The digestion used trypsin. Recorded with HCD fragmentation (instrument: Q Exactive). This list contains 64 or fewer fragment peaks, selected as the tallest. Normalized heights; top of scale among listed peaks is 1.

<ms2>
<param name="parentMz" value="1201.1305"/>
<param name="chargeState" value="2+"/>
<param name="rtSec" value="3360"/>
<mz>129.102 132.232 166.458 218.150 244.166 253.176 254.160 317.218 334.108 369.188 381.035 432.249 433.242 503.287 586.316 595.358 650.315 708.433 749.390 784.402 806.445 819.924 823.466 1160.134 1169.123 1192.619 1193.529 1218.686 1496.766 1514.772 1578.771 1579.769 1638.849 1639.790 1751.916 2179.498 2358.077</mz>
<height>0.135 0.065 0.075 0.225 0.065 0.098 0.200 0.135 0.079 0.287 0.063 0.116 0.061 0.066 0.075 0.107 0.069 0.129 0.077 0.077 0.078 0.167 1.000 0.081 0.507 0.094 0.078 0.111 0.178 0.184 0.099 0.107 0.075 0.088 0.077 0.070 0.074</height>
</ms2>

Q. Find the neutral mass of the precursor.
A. It comes to 2400.246 Da, via (m/z − 1.00728) × 2.

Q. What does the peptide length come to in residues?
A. Residue count: 22.

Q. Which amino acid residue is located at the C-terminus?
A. Residue: lysine (K).

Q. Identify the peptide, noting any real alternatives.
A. RPDLIIDGPLQYDAAIM(+15.99)ADVAK (prob. 99%)

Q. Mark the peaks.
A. 129.102 (y1-H2O), 218.150 (y2), 254.160 (b2), 317.218 (y3), 334.108 (internal M(+15.99)AD), 369.188 (b3), 432.249 (y4), 503.287 (y5), 586.316 (y6-CH4SO), 595.358 (b5), 650.315 (y6), 708.433 (b6), 784.402 (b14(2+)), 806.445 (b7-NH3), 819.924 (b15(2+)), 823.466 (b7), 1169.123 (prec-CH4SO(2+)), 1192.619 (prec-NH3(2+)), 1218.686 (b11), 1496.766 (b13), 1514.772 (y15-CH4SO), 1578.771 (y15), 1579.769 (y15+i), 1638.849 (b15), 1751.916 (b16)

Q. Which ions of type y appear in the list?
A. y2, y3, y4, y5, y6 and y15.

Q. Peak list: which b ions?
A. b2, b3, b5, b6, b7, b11, b13, b14, b15 and b16.

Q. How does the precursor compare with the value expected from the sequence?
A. m/z (calc) = 1201.1252; error = +4.4 ppm.